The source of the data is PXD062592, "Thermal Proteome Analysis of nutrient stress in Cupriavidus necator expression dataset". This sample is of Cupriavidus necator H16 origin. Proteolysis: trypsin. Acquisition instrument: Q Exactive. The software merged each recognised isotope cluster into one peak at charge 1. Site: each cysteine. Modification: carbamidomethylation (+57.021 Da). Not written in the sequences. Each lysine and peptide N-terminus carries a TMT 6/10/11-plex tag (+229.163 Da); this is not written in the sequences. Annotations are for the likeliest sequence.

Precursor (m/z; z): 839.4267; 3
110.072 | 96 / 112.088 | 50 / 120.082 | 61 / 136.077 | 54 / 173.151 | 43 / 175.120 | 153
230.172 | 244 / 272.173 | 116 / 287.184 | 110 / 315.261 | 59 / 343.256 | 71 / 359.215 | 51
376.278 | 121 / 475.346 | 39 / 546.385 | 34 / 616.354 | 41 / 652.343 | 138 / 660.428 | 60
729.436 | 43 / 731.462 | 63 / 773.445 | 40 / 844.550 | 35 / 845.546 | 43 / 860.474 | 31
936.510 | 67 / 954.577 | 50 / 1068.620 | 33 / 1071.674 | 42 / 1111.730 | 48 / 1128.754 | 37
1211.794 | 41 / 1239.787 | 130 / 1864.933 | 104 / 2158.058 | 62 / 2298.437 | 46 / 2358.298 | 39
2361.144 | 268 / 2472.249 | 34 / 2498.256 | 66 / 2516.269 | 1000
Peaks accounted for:
112.088 R-NH3 immonium
120.082 F immonium
175.120 y1
230.172 cleaved tag
359.215 b1
616.354 b4
652.343 y6
729.436 b5
1864.933 b15
2158.058 y20
2516.269 p
Sequence: EAVSLVTNPNTCVIDASTAFR, carrying a sodium ion in place of a proton (+21.982 Da) at an undetermined site (prob. 40%)
Neutral mass: 2515.258 Da